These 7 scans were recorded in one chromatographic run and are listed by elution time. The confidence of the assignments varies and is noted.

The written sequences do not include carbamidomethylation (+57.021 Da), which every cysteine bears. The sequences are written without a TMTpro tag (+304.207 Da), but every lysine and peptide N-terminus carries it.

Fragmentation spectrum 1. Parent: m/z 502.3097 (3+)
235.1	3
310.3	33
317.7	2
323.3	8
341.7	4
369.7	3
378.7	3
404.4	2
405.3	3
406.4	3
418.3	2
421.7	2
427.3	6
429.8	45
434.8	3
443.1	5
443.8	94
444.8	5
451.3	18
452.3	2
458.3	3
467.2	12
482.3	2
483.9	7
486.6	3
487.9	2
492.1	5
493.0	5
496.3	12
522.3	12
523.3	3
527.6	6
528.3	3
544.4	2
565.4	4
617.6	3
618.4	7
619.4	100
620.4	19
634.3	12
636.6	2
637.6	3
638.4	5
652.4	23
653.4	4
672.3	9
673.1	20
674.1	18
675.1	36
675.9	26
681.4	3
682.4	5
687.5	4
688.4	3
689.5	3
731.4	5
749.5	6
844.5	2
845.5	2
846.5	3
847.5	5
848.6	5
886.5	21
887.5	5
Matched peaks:
451.3,y1 +K
522.3,y2 +A
619.4,y3 +P
310.3,y3++
378.7,y4++ +H
427.3,y5++ +P
544.4,y7++ +FS
418.3,b1 +I
565.4,b2 +F
652.4,b3 +S
749.5,b4 +P
886.5,b5 +H
443.8,b5++
634.3,b3-H2O
496.3,parent-H2O+++
452.3,y1 M+1
523.3,y2 M+1
620.4,y3 M+1
653.4,b3 M+1
887.5,b5 M+1
Assignment: IFSPHPAK
Certainty: 0.98
Cleavages seen: 7 of 7 | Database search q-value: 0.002

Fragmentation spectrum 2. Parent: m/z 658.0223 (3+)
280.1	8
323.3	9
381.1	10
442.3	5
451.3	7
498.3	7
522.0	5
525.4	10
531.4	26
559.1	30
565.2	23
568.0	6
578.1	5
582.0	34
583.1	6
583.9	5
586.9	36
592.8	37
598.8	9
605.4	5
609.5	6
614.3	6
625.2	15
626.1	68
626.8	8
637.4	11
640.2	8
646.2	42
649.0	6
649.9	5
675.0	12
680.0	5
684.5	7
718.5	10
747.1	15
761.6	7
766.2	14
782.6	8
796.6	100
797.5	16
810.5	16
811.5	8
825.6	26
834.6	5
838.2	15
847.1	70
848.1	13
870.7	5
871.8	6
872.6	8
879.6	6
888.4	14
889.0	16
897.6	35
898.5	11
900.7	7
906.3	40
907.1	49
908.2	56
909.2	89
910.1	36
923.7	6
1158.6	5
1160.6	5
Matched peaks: none
Assignment: no reliable match

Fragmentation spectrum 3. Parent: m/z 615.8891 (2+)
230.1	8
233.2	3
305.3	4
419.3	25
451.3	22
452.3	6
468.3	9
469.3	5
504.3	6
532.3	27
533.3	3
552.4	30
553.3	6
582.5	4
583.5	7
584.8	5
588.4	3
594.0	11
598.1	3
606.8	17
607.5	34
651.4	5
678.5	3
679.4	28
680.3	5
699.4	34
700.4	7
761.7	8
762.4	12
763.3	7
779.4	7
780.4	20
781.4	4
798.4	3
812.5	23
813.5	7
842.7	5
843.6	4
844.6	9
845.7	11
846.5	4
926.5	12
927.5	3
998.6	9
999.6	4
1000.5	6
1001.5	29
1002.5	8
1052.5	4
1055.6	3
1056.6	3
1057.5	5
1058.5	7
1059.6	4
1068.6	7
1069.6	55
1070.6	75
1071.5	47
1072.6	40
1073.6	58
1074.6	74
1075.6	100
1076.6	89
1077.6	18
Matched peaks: none
Assignment: no confident match

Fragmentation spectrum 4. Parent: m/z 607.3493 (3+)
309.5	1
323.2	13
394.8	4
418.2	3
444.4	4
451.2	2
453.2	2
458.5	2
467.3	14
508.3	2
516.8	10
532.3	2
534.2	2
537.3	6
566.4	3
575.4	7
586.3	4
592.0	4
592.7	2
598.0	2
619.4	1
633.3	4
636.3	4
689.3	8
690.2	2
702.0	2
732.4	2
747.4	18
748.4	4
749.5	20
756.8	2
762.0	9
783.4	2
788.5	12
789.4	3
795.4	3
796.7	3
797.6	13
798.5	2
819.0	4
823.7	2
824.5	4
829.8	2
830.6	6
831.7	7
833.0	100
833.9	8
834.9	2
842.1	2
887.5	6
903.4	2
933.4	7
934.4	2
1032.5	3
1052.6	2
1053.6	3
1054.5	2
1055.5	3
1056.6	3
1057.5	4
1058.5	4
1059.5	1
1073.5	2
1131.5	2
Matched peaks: none
Assignment: none found

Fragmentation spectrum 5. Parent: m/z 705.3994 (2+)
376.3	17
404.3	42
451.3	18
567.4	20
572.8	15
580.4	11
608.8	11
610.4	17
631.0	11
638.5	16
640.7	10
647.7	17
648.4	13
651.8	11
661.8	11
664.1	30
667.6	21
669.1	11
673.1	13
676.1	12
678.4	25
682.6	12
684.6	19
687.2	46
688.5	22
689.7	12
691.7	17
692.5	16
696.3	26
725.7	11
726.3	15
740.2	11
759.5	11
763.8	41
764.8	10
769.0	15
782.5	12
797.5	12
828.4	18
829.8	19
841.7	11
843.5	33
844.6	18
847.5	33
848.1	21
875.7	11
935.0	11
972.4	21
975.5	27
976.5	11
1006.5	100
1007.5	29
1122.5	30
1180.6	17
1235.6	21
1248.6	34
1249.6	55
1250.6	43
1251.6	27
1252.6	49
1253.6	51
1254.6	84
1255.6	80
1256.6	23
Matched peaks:
843.5,y7
1006.5,y8 +Y
404.3,b1 +V
567.4,b2 +Y
828.4,b5 +FGG
975.5,b6 +F
1122.5,b7 +F
1235.6,b8 +I
376.3,a1
844.6,y7 M+1
976.5,b6 M+1
1007.5,y8 M+1
Assignment: VYFGGFFIR
Certainty: 0.95
Cleavages seen: 6 of 8 | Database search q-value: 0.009

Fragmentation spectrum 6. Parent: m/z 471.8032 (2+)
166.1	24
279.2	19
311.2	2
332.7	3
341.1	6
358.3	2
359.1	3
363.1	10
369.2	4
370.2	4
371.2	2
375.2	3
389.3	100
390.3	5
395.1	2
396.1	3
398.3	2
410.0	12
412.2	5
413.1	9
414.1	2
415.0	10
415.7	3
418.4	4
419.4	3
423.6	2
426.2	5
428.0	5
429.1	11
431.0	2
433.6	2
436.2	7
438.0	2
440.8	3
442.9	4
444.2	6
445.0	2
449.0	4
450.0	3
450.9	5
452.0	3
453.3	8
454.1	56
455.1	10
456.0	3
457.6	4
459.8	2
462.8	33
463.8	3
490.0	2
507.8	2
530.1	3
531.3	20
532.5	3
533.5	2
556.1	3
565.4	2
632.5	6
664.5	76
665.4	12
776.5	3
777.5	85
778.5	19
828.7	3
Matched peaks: none
Assignment: unknown

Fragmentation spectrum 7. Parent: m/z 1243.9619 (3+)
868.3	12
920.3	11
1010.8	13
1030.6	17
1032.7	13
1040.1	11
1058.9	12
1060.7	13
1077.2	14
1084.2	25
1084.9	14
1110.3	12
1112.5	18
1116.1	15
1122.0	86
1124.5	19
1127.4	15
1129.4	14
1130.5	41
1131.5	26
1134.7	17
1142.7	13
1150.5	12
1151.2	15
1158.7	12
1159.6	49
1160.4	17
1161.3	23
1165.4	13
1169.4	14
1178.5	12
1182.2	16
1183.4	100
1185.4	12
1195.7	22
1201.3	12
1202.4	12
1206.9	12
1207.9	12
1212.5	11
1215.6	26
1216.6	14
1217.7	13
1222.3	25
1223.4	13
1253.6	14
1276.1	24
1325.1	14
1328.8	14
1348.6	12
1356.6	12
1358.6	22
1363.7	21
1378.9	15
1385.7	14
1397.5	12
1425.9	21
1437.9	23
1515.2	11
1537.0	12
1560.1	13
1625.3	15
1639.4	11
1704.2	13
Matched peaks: none
Assignment: no confident match

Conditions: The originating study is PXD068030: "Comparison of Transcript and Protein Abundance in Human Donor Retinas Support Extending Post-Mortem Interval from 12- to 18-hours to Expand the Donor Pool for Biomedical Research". Sample species: Homo sapiens. Retina punches were lysed in SDS/TEAB by bead beating and sonication, then S-Trap trypsin digested and TMTpro 16-plex labelled. The mixture was split into 20 online high-pH fractions, then run on low-pH 140-min RP LC on an Orbitrap Eclipse with SPS-MS3. Conditions of this sample: material: retina (macular punch inferior to fovea); mixed in multiplex: post-mortem interval 12 h and 18 h, 7 donors; fraction: high pH fraction 35% acetonitrile. Digestion: trypsin. The mass spectrometer used was Orbitrap Eclipse, with CID as the fragmentation method. The fragment scans are low resolution (about ±0.5 m/z).